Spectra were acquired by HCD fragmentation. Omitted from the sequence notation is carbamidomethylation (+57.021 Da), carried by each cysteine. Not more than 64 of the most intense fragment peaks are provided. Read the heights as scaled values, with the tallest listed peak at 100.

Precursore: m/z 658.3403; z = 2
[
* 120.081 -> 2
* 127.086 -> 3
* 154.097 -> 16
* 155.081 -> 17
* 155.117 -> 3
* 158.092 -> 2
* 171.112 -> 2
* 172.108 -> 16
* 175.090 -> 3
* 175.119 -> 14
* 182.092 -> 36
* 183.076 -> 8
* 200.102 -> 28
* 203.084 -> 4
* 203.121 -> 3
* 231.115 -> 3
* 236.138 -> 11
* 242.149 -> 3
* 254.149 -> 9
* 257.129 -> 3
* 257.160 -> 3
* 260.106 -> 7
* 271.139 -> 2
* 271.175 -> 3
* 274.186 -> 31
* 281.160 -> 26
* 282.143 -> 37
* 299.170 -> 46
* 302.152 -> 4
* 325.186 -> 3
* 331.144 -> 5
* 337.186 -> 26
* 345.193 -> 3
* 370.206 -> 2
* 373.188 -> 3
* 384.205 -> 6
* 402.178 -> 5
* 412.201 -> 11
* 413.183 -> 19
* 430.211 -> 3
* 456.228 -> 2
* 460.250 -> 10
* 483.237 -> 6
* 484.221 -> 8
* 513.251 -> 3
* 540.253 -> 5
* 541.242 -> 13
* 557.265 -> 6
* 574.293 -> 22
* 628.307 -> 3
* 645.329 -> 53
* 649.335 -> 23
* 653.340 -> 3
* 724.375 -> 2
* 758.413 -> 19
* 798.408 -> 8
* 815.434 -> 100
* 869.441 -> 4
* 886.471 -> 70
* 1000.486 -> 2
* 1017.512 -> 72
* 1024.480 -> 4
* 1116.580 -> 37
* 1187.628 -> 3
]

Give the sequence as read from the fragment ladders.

Precursor (2+) at m/z 658.3403: neutral mass 1314.666 Da.

y ions read from the C-terminal end; the starting point is water plus a proton (19.018):
y1 175.119: +156.101 = R
y2 274.186: +99.067 = V
y(n) 460.250: +186.064 = a gap, perhaps W, or A + D, or E + G
y(n) 574.293: +114.043 = N
y(n) 645.329: +71.036 = A
y(n) 758.413: +113.084 = L/I
y(n) 815.434: +57.021 = G
y(n) 886.471: +71.037 = A
y(n) 1017.512: +131.041 = M
y(n) 1116.580: +99.068 = V
Intact peptide (MH+) less the final y ion: 199.09 = a gap, perhaps A + Q

The b ladder begins at 1.007 (a proton) and is read from the N-terminus:
b2 200.102: +199.095 = a gap, perhaps A + Q
b3 299.170: +99.068 = V
b4 430.211: +131.041 = M

The steps fix <199.095>VMAGLAN<186.064>VR, where a mass stands for residues that they leave open. L stands for leucine or isoleucine, which have the same mass.

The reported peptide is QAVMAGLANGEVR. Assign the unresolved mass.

199.095 = QA (calculated 199.096)
186.064 = GE (calculated 186.064)
Total: 1314.671 Da calculated, 1314.666 Da from the precursor.

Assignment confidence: secure
What each peak is: y1 = 175.12, y2 = 274.19, y4 = 460.25, y5 = 574.29, y6 = 645.33, y7 = 758.41, y8 = 815.43, y9 = 886.47, y10 = 1017.51, y11 = 1116.58, b2 = 200.10, b3 = 299.17, b4 = 430.21, y1-NH3 = 158.09, y2-NH3 = 257.16, y5-NH3 = 557.27, y6-NH3 = 628.31, y8-NH3 = 798.41, y9-NH3 = 869.44, y10-NH3 = 1000.49, b2-H2O = 182.09, b2-NH3 = 183.08, b3-H2O = 281.16, b3-NH3 = 282.14, b4-H2O = 412.20, b4-NH3 = 413.18, b5-H2O = 483.24, b5-NH3 = 484.22, b6-H2O = 540.25, b6-NH3 = 541.24, b7-H2O = 653.34, b8-H2O = 724.38, b11-H2O = 1024.48, a2 = 172.11, a3 = 271.18, p-H2O++ = 649.34, internal AV = 171.11, internal MA-CO = 175.09, internal MA = 203.08, internal VM-CO = 203.12, internal VM = 231.12, internal AGL = 242.15, internal MAG = 260.11, internal AVM = 302.15, internal AVMA = 373.19